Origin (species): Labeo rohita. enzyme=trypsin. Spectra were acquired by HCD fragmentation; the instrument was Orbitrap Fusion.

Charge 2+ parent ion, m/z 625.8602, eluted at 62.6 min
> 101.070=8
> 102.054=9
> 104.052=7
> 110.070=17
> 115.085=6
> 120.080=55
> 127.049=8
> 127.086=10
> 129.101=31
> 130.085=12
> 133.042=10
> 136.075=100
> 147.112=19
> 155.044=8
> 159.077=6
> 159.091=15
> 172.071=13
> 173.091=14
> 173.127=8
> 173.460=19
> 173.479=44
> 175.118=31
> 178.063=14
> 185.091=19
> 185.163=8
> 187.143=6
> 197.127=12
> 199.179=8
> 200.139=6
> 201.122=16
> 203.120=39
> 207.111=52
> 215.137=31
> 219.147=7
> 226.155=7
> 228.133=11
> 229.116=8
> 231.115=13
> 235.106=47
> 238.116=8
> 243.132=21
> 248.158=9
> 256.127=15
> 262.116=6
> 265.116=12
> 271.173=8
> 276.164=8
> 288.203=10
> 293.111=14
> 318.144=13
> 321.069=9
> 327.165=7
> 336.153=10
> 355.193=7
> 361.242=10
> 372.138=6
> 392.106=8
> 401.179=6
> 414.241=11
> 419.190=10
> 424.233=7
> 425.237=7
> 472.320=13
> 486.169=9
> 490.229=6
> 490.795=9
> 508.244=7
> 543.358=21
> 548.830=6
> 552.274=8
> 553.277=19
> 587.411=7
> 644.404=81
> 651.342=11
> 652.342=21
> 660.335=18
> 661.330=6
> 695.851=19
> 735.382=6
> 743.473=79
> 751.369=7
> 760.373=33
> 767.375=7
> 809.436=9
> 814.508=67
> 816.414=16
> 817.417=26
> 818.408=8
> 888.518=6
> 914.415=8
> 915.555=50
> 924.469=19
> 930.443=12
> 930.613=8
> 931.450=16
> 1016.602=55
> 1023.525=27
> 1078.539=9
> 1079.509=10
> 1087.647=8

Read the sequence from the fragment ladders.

The uncharged mass of the precursor at m/z 625.8602 (2+) is 1249.706 Da.

Starting from water plus a proton (19.018), the y series reads from the C-terminus:
y1 175.118: +156.100 = R
y2 288.203: +113.085 = L/I
y4 472.320: +184.117 = tentatively A + L/I, order unknown
y5 543.358: +71.038 = A
y6 644.404: +101.046 = T
y7 743.473: +99.069 = V
y8 814.508: +71.035 = A
y9 915.555: +101.047 = T
y10 1016.602: +101.047 = T
y11 1087.647: +71.045 = A
Mass difference, last y ion to MH+: 163.07 = Y

b series (read from the N-terminus; start 1.007, a proton):
b2 235.106: +234.099 = tentatively A + Y, or F + S, or H + P, order unknown
b3 336.153: +101.047 = T

Sequence with mass gaps: YATTAVTA(184.117 Da)LR. Mass does not tell L from I, so L stands for either.

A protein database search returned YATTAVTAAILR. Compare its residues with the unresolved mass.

AI weighs 184.121, for the gap of 184.117.
Its calculated mass is 1249.703 Da, and the precursor gives 1249.706.

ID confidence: confident
Annotated peaks:
m/z 136.075: imm. Y
m/z 175.118: y1
m/z 207.111: a2
m/z 235.106: b2
m/z 271.173: y2-NH3
m/z 288.203: y2
m/z 318.144: b3-H2O
m/z 336.153: b3
m/z 419.190: b4-H2O
m/z 472.320: y4
m/z 490.229: b5-H2O
m/z 543.358: y5
m/z 644.404: y6
m/z 743.473: y7
m/z 814.508: y8
m/z 915.555: y9
m/z 1016.602: y10
m/z 1087.647: y11